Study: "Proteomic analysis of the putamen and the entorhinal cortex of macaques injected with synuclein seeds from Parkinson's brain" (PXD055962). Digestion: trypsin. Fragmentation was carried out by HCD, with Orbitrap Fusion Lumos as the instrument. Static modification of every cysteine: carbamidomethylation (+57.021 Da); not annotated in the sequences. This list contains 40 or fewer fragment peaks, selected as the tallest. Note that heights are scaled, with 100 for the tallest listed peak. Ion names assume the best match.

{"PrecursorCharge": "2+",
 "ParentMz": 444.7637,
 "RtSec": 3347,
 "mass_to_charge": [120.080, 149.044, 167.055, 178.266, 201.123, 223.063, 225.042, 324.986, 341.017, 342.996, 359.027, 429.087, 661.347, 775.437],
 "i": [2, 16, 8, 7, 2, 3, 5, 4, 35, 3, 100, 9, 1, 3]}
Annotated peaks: -
Sequence: unknown
Measured neutral mass: 887.513 Da